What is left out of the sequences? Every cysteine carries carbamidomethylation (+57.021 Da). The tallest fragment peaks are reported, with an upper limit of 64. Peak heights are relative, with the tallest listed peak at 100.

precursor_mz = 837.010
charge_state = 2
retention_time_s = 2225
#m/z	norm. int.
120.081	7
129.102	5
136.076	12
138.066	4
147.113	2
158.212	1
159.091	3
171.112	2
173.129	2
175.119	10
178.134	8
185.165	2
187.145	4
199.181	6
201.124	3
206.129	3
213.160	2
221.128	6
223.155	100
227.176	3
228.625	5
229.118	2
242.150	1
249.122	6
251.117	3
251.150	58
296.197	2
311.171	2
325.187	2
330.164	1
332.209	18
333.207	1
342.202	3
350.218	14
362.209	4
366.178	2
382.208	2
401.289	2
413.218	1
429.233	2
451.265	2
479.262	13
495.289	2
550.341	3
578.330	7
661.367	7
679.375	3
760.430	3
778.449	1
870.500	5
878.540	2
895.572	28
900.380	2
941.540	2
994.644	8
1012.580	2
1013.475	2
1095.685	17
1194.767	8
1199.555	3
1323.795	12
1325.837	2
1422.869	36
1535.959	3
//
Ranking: {"HIVEVTVPVQGILLR": "very high"}
Calculated mass: 1672.0036 Da; Cleavages seen: 9 of 14; Neutral mass: 1672.005 Da; Order not fixed by the main ion series: P8-I12
Peak annotations: {"internal GI": 171.112, "internal VT-CO": 173.129, "y1": 175.119, "internal IV-CO": 185.165, "internal IL-CO": 199.181, "internal VT": 201.124, "internal IV": 213.160, "a2": 223.155, "internal IL": 227.176, "internal VE": 229.118, "b2": 251.150, "internal VPV": 296.197, "internal PVQ": 325.187, "internal EVT": 330.164, "b3-H2O": 332.209, "internal IVE": 342.202, "b3": 350.218, "internal PVQG": 382.208, "y3": 401.289, "internal VEVT": 429.233, "a4": 451.265, "b4": 479.262, "internal PVQGI": 495.289, "b5": 578.330, "b6-H2O": 661.367, "b6": 679.375, "b7-H2O": 760.430, "b7": 778.449, "y8-NH3": 878.540, "y8": 895.572, "y9": 994.644, "y10": 1095.685, "y11": 1194.767, "y12": 1323.795, "y13": 1422.869, "y14": 1535.959}

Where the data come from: Proteolysis: trypsin. The spectra come from Q Exactive HF, and fragmentation was by HCD.